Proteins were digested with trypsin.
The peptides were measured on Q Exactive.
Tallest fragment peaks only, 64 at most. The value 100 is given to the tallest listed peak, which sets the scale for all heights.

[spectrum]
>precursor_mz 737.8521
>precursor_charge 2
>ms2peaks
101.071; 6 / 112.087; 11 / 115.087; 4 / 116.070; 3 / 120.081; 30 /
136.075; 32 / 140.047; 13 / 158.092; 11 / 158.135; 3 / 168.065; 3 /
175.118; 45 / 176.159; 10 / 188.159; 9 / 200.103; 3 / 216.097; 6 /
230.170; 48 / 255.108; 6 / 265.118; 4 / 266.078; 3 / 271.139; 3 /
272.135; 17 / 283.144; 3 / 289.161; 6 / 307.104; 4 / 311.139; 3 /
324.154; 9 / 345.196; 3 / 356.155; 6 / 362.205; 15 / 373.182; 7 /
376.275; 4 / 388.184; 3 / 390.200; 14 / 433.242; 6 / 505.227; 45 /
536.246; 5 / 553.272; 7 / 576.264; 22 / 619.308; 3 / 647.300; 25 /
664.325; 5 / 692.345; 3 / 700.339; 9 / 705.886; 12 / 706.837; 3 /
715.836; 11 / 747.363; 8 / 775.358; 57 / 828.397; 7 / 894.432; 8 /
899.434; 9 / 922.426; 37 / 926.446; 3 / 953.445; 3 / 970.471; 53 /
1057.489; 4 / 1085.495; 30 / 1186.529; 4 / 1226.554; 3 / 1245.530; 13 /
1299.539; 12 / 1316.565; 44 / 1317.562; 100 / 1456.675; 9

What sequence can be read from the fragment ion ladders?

The precursor has m/z 737.8521 and charge 2+, which gives a neutral mass of 1473.690 Da.

The y-ion series, read from the C-terminus, with a start of 19.018 (water plus a proton):
y1 175.118: +156.100 = R
y2 289.161: +114.043 = N
y4 553.272: +264.111 = possibly T + Y (order not shown)
y5 700.339: +147.067 = F
y6 828.397: +128.058 = Q
y7 899.434: +71.037 = A
y8 970.471: +71.037 = A
Gap between the last y ion and the whole peptide (MH+): 504.23 = possibly C(+57.02) + D, after taking off the terminal +229.16 (order not shown)

Starting from a proton (1.007), the b series reads from the N-terminus:
b1 390.200: +389.193 = C(+57.02) with the terminal +229.16
b2 505.227: +115.027 = D
b3 576.264: +71.037 = A
b4 647.300: +71.036 = A
b5 775.358: +128.058 = Q
b6 922.426: +147.068 = F
b7 1085.495: +163.069 = Y
b8 1186.529: +101.034 = T
Delta (MH+ - H2O - last b): 270.16 = possibly N + R (order not shown)

The matched peptide reads (tmt)-C(cam)DAAQFYTNR and has a calculated mass of 1473.687 Da.

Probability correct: 99%
Identified fragments:
ion	m/z
y1	175.118
y2	289.161
y4	553.272
y5	700.339
y6	828.397
y7	899.434
y8	970.471
b1	390.200
b2	505.227
b3	576.264
b4	647.300
b5	775.358
b6	922.426
b7	1085.495
b8	1186.529
y1-NH3	158.092
y2-NH3	272.135
y3-NH3	373.182
y4-NH3	536.246
y8-NH3	953.445
a1	362.205
a4	619.308
a5	747.363
a6	894.432
a7	1057.489
int(AQ)	200.103
int(TN)	216.097
int(YT)	265.118
int(AAQ)	271.139
int(FY-CO)	283.144
int(FY)	311.139
immonium Q	101.071
immonium R-NH3	112.087
immonium F	120.081
immonium Y	136.075
cleaved tag	230.170